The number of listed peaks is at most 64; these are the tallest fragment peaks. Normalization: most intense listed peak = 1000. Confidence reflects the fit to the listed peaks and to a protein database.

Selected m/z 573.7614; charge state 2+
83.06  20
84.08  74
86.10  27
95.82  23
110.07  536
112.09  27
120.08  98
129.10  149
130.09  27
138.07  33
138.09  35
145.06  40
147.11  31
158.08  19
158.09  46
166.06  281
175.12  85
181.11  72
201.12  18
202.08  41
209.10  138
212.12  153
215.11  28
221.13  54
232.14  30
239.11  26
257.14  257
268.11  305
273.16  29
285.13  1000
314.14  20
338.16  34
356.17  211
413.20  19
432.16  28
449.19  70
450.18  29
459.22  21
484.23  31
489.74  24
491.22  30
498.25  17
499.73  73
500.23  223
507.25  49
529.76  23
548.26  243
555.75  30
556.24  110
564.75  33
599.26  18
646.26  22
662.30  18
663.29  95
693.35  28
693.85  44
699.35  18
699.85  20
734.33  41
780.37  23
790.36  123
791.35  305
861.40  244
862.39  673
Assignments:
mz,ion
175.12,y(1) +R
232.14,y(2) +G
449.19,y(4) +GC[Carbamidomethyl]
548.26,y(5) +V
663.29,y(6) +N[Deamidated]
734.33,y(7) +A
791.35,y(8) +G
862.39,y(9) +A
500.23,y(10)²⁺ +H
285.13,b(2) +FH
356.17,b(3) +A
413.20,b(4) +G
484.23,b(5) +A
599.26,b(6) +N[Deamidated]
158.09,y(1)-NH3
215.11,y(2)-NH3
432.16,y(4)-NH3
646.26,y(6)-NH3
338.16,b(3)-H2O
257.14,a(2)
564.75,parent-H2O²⁺
181.11,internal-HA-CO
209.10,internal-HA
110.07,immonium H
112.09,immonium R-NH3
120.08,immonium F
What it could be:
1. FHAGAN[Deamidated]VGC[Carbamidomethyl]GR [99%]
Formula: C47H71N17O15S
Calculated monoisotopic mass: 1145.5036 Da
Error: +4.0 ppm
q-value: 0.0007

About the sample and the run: The sample: method: data-dependent acquisition. The digestion used trypsin. Fragmentation type: HCD.